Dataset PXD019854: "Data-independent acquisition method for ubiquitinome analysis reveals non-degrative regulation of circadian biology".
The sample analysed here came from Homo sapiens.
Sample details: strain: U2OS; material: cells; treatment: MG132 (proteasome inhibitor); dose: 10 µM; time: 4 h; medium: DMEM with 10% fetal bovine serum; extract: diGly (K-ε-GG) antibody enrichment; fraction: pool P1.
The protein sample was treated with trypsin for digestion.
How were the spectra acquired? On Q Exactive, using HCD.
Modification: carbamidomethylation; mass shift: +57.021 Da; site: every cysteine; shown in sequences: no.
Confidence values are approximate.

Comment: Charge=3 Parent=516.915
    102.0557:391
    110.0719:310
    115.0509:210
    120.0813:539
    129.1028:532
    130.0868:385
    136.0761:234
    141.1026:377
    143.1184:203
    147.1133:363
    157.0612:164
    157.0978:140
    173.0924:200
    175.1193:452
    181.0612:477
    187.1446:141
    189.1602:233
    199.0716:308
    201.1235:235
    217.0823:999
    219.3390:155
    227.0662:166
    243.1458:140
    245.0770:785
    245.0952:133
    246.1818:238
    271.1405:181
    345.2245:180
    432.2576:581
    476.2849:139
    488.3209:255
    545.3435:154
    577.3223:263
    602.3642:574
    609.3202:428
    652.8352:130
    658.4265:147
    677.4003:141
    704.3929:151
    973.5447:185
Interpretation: DESPM[+15.9949]EK[+114.0429]GLSGLR (confidence 99%)
PTMs: oxidation on M5 and a diglycine remnant of ubiquitin on K7
Calculated monoisotopic mass: 1547.7250 Da
Intensity explained: 44%
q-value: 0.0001
Protein: Glycerol-3-phosphate acyltransferase 3 (GPAT3, Q53EU6)
Taxon: Homo sapiens
Annotated peaks: 102.0557 [Imm-E], 175.1193 [y1], 217.0823 [a2], 227.0662 [b2-H2O], 245.0770 [b2], 345.2245 [y3], 432.2576 [y4], 545.3435 [y5], 577.3223 [y10-CH4SO(2+)], 602.3642 [y6], 609.3202 [y10(2+)], 652.8352 [y11(2+)], 973.5447 [y8]